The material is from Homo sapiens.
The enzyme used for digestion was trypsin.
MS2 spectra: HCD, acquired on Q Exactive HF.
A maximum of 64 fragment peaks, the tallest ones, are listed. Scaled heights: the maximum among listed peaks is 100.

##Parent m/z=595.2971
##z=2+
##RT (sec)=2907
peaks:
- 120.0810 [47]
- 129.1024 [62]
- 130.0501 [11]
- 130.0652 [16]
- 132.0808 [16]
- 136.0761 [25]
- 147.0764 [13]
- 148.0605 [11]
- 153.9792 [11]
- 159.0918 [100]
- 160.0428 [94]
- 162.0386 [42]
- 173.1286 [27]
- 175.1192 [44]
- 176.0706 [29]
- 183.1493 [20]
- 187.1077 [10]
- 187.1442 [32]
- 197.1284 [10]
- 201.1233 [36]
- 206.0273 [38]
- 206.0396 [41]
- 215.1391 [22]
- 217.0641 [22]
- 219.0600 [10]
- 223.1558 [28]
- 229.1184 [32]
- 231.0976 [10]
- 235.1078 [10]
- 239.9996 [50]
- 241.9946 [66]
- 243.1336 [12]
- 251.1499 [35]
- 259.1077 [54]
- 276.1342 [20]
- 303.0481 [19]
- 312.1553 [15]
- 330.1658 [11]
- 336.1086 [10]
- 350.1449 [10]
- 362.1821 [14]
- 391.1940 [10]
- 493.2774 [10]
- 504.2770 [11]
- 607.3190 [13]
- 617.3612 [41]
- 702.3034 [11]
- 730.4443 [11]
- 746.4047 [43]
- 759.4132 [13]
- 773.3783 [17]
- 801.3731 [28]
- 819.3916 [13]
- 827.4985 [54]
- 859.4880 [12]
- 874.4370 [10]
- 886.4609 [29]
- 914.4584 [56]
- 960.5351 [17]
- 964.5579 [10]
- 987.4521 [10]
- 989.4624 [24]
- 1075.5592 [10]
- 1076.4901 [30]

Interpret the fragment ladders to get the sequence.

The precursor appears at m/z 595.2971 with charge 2+; its neutral mass is 1188.580 Da.

For the y series, read from the C-terminus and start from water plus a proton (19.018):
y2 276.1342: +257.1164 = possibly A + W, or E + Q (order not shown)
y? 759.4132: +483.2790 = a gap, left open
y? 874.4370: +115.0238 = D
y? 989.4624: +115.0254 = D
y? 1076.4901: +87.0277 = S
Remainder from the last y ion to MH+: 113.10 = L/I

b series | from N-terminus | start H+ (1.007):
b2 201.1233: +200.1160 = possibly L/I + S, or T + V (order not shown)
b? 702.3034: +501.1801 = a gap, left open
b? 801.3731: +99.0697 = V
b? 914.4584: +113.0853 = L/I
From the final b ion to the whole peptide (MH+ minus water): 257.12 = possibly A + W, or E + K, or E + Q (order not shown)

From b 702.3034, y 759.4132 and the neutral mass: 271.12 = possibly D + R (order not shown)

Reading, N- to C-terminus: LSDD<gap 271.12>VL<gap 257.1164> (unresolved stretches are given as masses). L stands for leucine or isoleucine, which have the same mass.

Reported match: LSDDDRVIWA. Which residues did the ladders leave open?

271.12 Da is DR, whose residues add up to 271.128.
257.1164 Da is WA, whose residues add up to 257.116.
Calculated mass 1188.578 Da; observed 1188.580 Da.

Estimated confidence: 0.99
Peak labels: y_2 (276.13) | y_6 (759.41) | y_7 (874.44) | y_8 (989.46) | y_9 (1076.49) | b_2 (201.12) | b_6 (702.30) | b_7 (801.37) | b_8 (914.46) | a_2 (173.13) | a_7 (773.38) | a_8 (886.46) | immonium W (159.09)